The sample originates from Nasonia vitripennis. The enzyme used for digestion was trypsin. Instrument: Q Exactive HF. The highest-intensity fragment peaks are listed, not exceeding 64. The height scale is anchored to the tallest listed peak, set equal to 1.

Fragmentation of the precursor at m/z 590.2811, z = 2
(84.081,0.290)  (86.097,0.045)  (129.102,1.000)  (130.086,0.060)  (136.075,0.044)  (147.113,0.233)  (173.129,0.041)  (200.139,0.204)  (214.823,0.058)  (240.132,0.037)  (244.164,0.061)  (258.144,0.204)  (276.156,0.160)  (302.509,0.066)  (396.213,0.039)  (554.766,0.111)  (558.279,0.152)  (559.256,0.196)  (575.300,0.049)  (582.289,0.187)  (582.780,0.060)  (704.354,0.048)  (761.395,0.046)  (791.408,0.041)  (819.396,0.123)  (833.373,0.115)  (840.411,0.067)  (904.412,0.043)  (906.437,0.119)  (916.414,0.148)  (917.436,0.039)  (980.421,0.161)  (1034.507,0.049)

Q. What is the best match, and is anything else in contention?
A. AKM(+15.99)EEAIDEK
Assignment confidence: 0.99

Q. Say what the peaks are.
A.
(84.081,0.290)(immonium K-NH3)  (86.097,0.045)(immonium L/I)  (129.102,1.000)(y1-H2O)  (130.086,0.060)(y1-NH3)  (136.075,0.044)(?)  (147.113,0.233)(y1)  (173.129,0.041)(?)  (200.139,0.204)(b2)  (214.823,0.058)(?)  (240.132,0.037)(?)  (244.164,0.061)(?)  (258.144,0.204)(y2-H2O)  (276.156,0.160)(y2)  (302.509,0.066)(?)  (396.213,0.039)(?)  (554.766,0.111)(y9++)  (558.279,0.152)(y5-NH3)  (559.256,0.196)(?)  (575.300,0.049)(y5)  (582.289,0.187)(?)  (582.780,0.060)(?)  (704.354,0.048)(y6)  (761.395,0.046)(?)  (791.408,0.041)(?)  (819.396,0.123)(?)  (833.373,0.115)(y7)  (840.411,0.067)(b8-CH4SO)  (904.412,0.043)(b8)  (906.437,0.119)(?)  (916.414,0.148)(?)  (917.436,0.039)(?)  (980.421,0.161)(y8)  (1034.507,0.049)(?)

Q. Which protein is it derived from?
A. Delta-aminolevulinic acid dehydratase (100120866, A0A7M7G5S9), residues 898 to 907.

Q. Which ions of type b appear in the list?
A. b2 and b8.

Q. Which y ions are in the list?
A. y1, y2, y5, y6, y7, y8 and y9.